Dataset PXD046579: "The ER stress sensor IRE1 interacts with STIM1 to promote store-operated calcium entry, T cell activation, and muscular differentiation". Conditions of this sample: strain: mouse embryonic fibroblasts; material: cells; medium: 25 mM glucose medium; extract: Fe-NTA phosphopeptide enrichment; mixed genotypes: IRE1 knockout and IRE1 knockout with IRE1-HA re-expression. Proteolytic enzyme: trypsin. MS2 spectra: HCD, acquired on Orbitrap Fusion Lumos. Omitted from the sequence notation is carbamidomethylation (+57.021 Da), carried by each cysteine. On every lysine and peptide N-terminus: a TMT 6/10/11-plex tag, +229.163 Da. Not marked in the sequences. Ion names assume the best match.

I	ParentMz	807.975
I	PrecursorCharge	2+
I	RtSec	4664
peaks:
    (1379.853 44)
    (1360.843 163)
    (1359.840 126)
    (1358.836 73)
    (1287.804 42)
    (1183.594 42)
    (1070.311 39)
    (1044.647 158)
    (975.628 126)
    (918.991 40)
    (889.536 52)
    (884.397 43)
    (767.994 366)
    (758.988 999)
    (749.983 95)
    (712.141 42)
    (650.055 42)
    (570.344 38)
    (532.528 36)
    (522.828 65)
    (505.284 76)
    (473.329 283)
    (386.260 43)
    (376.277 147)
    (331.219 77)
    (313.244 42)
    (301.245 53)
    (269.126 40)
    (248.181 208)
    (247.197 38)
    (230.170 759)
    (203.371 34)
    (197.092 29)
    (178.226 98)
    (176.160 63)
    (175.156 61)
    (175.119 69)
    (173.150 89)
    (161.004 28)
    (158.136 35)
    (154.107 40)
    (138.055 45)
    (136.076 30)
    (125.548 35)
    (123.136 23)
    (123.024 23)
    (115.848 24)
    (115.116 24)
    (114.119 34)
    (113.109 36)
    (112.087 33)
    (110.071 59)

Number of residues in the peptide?
8 amino acid residues.

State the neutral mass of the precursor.
The m/z less the proton mass (1.00728), all multiplied by 2, is 1613.935 Da.

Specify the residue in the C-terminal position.
Lysine, written K.

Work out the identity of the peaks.
tag ion: 230.170
b_1: 331.219
y_1: 376.277
y_2: 473.329
b_3: 505.284
b_6-H3PO4^2+: 522.828
p-H3PO4^2+: 758.988
b_5: 975.628
b_6-H3PO4: 1044.647

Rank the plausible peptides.
TSSIKS[Phospho]PK [almost certain]

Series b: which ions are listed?
b1, b3 and b5.